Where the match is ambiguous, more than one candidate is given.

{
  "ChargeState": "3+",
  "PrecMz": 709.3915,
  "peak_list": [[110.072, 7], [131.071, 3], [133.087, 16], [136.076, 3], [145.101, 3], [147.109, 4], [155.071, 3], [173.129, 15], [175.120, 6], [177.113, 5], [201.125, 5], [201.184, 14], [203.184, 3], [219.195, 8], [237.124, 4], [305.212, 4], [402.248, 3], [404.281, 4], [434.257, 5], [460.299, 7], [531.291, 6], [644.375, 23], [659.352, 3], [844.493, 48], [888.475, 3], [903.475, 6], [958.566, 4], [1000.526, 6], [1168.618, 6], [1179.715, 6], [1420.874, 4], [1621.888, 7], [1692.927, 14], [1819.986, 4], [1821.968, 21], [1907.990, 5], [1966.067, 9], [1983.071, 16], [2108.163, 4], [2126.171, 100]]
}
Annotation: y(1) (175.120) | y(9) (903.475) | y(10) (1000.526) | y(12) (1168.618) | y(16) (1621.888) | y(17) (1692.927) | b(1) (434.257) | b(6) (958.566) | p (2126.171) | imm Y (136.076) | cleaved tag (305.212)
Ranked matches:
1) (+304.21)-EAPSLRPAPPPISGGGYR: 85%
2) other: 15%
Modified residues: an iTRAQ 8-plex tag on the N-terminus
Chemical formula: C88[13C]7H152N27[15N]O27
Precursor error: -2.8 ppm
Protein match: Fibrinogen beta chain (FGB, P02675)
Location: 55-72
Taxon: Homo sapiens
Neutral mass: 2125.153 Da
Cleavage: one end was not made by the enzyme

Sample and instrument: Organism: Homo sapiens. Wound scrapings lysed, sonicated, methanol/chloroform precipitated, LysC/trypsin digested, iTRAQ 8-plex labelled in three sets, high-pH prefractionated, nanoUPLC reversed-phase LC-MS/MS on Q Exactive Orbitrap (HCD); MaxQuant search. Recorded for this sample: material: wound scraping; clinical group: neuropathic diabetic foot ulcer. The proteins had been digested by trypsin. MS used: Q Exactive. Peaks come from MaxQuant's processed lists, in which most multiply charged fragments are given as 1+.